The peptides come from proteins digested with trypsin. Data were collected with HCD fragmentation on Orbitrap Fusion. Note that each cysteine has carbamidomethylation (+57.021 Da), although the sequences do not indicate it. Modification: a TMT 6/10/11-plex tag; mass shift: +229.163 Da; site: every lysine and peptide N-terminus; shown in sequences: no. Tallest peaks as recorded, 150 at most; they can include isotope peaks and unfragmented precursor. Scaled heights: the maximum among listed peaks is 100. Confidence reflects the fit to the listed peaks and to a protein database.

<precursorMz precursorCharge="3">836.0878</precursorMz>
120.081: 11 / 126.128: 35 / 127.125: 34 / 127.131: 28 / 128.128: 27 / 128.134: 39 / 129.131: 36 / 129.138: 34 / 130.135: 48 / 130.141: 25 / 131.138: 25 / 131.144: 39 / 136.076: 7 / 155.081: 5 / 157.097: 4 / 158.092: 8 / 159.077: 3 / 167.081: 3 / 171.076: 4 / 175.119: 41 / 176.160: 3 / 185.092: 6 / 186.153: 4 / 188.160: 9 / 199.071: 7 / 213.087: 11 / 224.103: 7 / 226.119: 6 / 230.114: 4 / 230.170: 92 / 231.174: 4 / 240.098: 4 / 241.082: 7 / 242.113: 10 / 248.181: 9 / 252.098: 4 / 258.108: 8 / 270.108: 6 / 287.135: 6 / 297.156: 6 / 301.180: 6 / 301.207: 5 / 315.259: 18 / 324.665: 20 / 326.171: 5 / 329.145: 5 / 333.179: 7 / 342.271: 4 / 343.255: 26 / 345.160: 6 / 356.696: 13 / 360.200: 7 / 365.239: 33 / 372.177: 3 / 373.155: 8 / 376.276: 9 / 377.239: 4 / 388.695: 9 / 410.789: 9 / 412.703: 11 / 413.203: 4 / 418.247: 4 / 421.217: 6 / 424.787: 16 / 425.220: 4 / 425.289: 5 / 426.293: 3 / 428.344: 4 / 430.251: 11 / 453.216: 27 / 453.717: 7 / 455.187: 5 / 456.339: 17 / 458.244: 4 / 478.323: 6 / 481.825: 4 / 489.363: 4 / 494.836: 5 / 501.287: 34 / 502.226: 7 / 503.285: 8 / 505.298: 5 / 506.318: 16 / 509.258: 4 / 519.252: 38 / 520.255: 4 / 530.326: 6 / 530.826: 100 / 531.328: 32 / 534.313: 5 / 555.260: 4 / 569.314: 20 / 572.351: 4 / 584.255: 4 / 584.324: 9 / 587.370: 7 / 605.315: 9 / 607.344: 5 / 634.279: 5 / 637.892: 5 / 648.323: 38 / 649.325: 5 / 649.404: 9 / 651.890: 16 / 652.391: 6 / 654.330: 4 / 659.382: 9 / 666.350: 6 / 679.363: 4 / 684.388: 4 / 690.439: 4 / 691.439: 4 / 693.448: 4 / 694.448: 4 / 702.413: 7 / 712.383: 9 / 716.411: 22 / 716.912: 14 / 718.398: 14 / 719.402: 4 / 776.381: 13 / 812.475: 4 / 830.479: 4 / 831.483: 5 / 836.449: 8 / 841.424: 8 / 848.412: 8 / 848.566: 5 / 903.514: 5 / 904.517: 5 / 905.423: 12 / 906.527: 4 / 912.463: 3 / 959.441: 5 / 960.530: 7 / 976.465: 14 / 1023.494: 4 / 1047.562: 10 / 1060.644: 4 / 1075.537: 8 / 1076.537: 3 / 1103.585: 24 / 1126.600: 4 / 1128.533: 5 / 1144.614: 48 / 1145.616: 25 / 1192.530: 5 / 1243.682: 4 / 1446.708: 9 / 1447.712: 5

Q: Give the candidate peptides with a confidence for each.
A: AEAM[+15.9949]QEASEAVPSGMLSVLGQR (0.99)

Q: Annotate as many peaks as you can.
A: 126.128 = reporter ion, 127.125 = reporter ion, 127.131 = reporter ion, 128.128 = reporter ion, 128.134 = reporter ion, 129.131 = reporter ion, 129.138 = reporter ion, 130.135 = reporter ion, 130.141 = reporter ion, 131.138 = reporter ion, 131.144 = reporter ion, 158.092 = y1-NH3, 175.119 = y1, 224.103 = int. PSG-H2O, 230.170 = whole tag, 231.174 = whole tag isotope, 242.113 = int. PSG, 301.207 = b1, 329.145 = int. QEA, 360.200 = y3, 373.155 = int. PSGM, 430.251 = b2, 501.287 = b3, 572.351 = y5, 584.324 = b4-CH4SO, 648.323 = b4, 649.325 = b4 isotope, 659.382 = y6, 712.383 = b5-CH4SO, 776.381 = b5, 841.424 = b6-CH4SO, 903.514 = y8, 904.517 = y8 isotope, 905.423 = b6, 912.463 = b7-CH4SO, 959.441 = b7-NH3, 960.530 = y9, 976.465 = b7, 1047.562 = y10, 1126.600 = y11-H2O, 1128.533 = b9-CH4SO, 1144.614 = y11, 1145.616 = y11 isotope, 1192.530 = b9, 1243.682 = y12